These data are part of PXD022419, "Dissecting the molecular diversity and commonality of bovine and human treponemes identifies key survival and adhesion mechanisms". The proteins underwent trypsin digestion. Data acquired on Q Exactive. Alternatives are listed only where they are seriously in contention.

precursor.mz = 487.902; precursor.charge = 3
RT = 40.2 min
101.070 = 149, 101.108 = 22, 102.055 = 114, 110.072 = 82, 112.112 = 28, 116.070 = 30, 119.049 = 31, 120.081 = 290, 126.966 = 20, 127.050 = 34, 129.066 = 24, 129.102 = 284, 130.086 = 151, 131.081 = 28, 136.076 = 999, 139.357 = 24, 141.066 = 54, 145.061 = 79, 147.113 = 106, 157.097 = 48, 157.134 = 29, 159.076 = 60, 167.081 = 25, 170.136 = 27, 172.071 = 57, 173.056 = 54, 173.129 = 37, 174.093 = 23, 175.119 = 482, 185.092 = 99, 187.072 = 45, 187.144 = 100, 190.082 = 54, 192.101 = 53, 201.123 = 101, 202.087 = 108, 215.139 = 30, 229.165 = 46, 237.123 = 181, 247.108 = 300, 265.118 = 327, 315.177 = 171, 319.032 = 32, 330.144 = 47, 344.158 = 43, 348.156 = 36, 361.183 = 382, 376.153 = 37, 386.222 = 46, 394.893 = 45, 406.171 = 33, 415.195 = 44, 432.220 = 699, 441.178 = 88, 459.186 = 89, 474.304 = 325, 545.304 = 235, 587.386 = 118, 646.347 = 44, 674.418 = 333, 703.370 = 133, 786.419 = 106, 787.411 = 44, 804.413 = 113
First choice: EYTTYTGTLAGER
Confidence: 0.99
Runners-up: none
PTMs: none
Elemental formula: C63H96N16O24
Intensity explained: 53%
Cleavages seen: 7 of 12
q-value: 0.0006
From protein: Uridine phosphorylase (udp, A0A0B7GXK4)
Protein positions: 52-64
Residues the ladder does not order: E1-Y5, G11-E12
Annotated peaks: 136.076 (immonium Y); 432.220 (y4+); 175.119 (y1+); 361.183 (y3+); 265.118 (a2+); 545.304 (y5+); 101.070 (internal AG-CO); 703.370 (y7+); 102.055 (a1+); 804.413 (y8+); 786.419 (y8-H2O+); 187.144 (internal TL-CO); 159.076 (internal TG); 141.066 (internal TG-H2O); 187.072 (internal GE); 646.347 (y6+); 415.195 (y4-NH3+); 344.158 (y3-NH3+); 376.153 (b3-H2O+); 215.139 (internal TL); 131.081 (internal TG-CO); 129.066 (internal AG)